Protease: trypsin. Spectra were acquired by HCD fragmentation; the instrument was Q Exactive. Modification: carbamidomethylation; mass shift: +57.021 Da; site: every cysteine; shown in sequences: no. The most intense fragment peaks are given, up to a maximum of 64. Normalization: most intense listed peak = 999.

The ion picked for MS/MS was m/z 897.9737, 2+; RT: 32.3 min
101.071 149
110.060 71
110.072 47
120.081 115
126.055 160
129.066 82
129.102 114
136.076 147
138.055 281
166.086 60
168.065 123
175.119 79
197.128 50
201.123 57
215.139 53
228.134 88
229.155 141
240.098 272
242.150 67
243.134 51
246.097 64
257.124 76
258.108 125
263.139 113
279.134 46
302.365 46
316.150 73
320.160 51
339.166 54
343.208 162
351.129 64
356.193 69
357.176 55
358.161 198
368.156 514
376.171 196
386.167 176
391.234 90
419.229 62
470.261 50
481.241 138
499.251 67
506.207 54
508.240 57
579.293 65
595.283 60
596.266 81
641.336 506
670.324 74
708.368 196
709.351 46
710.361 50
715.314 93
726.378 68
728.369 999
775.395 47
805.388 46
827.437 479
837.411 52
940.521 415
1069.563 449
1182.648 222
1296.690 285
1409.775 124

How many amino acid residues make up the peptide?
Residues: 16.

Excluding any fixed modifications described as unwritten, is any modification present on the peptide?
No reportable modification.

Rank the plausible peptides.
EQQLNLELVSPSNPAR 0.99

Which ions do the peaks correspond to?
{"101.071": "immonium Q", "175.119": "y1", "215.139": "int(LE-CO)", "228.134": "int(LN)", "240.098": "b2-H2O", "242.150": "int(QL)", "243.134": "int(LE)", "257.124": "int(QQ)", "258.108": "b2", "339.166": "int(NLE-H2O)", "343.208": "y3", "356.193": "int(QLN)", "357.176": "int(NLE)", "368.156": "b3-H2O", "386.167": "b3", "470.261": "int(LNLE)", "481.241": "b4-H2O", "499.251": "b4", "595.283": "b5-H2O", "596.266": "b5-NH3", "641.336": "y6", "708.368": "b6-H2O", "709.351": "b6-NH3", "710.361": "y7-H2O", "726.378": "b6", "728.369": "y7", "827.437": "y8", "837.411": "b7-H2O", "940.521": "y9", "1069.563": "y10", "1182.648": "y11", "1296.690": "y12", "1409.775": "y13"}

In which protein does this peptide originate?
T4SS effector SidA (sidA, A0AAN5Q4H8), residues 392 to 407 (not unique: other genes encoding it, 2).

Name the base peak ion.
Identity of m/z 728.369: y7 - the last 7 residues (SPSNPAR), charge 1+.